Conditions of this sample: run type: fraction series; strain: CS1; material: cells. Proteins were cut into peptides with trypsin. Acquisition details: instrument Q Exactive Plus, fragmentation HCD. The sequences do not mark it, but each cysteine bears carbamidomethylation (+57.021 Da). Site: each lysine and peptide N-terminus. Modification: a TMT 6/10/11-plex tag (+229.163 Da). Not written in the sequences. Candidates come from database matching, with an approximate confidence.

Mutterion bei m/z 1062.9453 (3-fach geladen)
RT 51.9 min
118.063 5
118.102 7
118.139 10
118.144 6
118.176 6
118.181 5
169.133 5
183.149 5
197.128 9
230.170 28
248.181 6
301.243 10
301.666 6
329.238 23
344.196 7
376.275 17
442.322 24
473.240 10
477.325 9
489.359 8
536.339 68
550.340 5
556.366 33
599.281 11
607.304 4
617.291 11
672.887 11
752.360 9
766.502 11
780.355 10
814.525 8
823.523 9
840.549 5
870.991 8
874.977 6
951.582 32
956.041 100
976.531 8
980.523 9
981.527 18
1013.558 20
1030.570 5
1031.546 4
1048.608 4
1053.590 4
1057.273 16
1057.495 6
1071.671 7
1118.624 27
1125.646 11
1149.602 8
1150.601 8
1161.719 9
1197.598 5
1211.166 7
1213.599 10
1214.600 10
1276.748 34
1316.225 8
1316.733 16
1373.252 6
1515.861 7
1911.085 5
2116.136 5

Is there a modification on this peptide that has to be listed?
No.

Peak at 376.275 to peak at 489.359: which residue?
Peak-to-peak difference 113.084; matches leucine or isoleucine (L/I), residue mass 113.084.

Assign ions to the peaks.
internal PV-CO at 169.13 | internal PV at 197.13 | tag ion at 230.17 | a_1 at 301.24 | b_1 at 329.24 | y_1 at 376.28 | b_2 at 442.32 | y_2 at 489.36 | y_7++ at 536.34 | b_3 at 556.37 | y_10++ at 672.89 | b_5 at 766.50 | y_5 at 814.53 | b_6 at 823.52 | y_14++ at 870.99 | b_7 at 951.58 | y_16++ at 956.04 | y_17++ at 1013.56 | parent-NH3+++ at 1057.27 | y_7 at 1071.67 | y_19++ at 1118.62 | b_9 at 1161.72 | y_21++ at 1211.17 | b_10 at 1276.75 | y_23++ at 1316.23 | b_11-NH3 at 1316.73 | y_24++ at 1373.25 | y_16 at 1911.09 | b_19 at 2116.14

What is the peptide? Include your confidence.
VINPLGQPIDGLGPIEASDTRPVELK
Confidence in the match: 99%

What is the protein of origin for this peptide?
ATP synthase subunit alpha (atpA, A0A6P1ZNI9), residues 107 to 132.

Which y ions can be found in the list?
y1, y2, y5, y7, y10, y14, y16, y17, y19, y21, y23 and y24.